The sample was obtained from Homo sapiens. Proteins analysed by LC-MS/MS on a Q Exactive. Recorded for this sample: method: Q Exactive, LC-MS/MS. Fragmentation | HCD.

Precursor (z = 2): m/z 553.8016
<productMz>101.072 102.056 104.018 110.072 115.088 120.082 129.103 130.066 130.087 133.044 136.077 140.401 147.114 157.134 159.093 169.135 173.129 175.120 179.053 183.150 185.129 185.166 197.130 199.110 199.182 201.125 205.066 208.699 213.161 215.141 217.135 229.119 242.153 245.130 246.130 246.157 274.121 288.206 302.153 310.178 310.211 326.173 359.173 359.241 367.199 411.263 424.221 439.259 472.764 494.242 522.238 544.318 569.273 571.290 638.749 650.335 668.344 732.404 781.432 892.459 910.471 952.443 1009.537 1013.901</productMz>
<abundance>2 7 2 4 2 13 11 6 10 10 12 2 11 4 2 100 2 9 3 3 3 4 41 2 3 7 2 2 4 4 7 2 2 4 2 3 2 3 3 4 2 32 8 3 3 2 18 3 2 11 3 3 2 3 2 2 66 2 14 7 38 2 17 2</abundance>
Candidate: PVELPFGGYK
Probability: 99%
Modifications: none
Elemental formula: C54H79N11O14
Precursor mass error: +7.1 ppm
Cleavages seen: 9 of 9
From protein: 4-trimethylaminobutyraldehyde dehydrogenase (ALDH9A1, P49189)
Precursor neutral mass: 1105.589 Da
Order not fixed by the main ion series: none
Peak labels: {"a2+": 169.135, "y6+": 668.344, "b2+": 197.130, "y8+": 910.471, "b3+": 326.173, "y4+": 424.221, "y9+": 1009.537, "y7+": 781.432, "immonium F": 120.082, "immonium Y": 136.077, "y1-H2O+": 129.103, "y1+": 147.114, "y1-NH3+": 130.087, "internal PFGG": 359.173, "y8-H2O+": 892.459, "internal PF-CO": 217.135, "immonium E": 102.056, "internal VE-CO": 201.125, "y2+": 310.178, "internal PF": 245.130, "internal PFG": 302.153, "internal PFGGY": 522.238, "y5+": 571.290, "y3+": 367.199, "b4+": 439.259, "a4+": 411.263, "internal VE": 229.119}